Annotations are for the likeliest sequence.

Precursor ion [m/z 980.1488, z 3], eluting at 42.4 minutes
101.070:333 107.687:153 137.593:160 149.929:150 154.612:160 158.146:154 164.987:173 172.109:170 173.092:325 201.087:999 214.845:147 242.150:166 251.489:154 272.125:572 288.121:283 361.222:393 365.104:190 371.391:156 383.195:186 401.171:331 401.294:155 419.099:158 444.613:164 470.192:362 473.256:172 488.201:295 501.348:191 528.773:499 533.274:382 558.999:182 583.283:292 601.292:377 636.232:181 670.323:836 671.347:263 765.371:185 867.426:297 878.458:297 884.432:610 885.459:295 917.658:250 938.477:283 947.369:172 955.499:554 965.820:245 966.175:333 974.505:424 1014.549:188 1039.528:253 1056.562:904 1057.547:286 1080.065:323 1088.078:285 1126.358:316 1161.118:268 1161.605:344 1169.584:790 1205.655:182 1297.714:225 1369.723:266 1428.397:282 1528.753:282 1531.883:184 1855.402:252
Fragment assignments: y3 +SVR at 361.222, y5 +GD at 533.274, y6 +H at 670.323, y20 2+ at 1169.584, b2 +AE at 201.087, b3 +A at 272.125, b4 +E at 401.171, b5 +S at 488.201, b6 +L at 601.292, y3-H2O 2+ at 172.109, b5-H2O at 470.192, b6-H2O at 583.283, a2 at 173.092, int. AES at 288.121, imm Q at 101.070
Peptide: AEAESLYQSKYEELQ[Deamidated]ITAGRHGDSVR [0.50]; or AEAESLYQ[Deamidated]SKYEELQITAGRHGDSVR [0.25]; or AEAESLYQSKYEELQITAGRHGDSVR as its M+1 isotope [0.15]
Protein match: Keratin, type II cytoskeletal 1 (KRT1, P04264)
Protein positions: 367-392
Measured neutral mass: 2937.425 Da

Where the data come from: Sample organism: Homo sapiens. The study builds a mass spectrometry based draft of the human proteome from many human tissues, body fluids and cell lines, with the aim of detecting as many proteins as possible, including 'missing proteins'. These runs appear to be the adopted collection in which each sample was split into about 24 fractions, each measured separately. Digestion enzyme: trypsin. Ion dissociation was performed by HCD.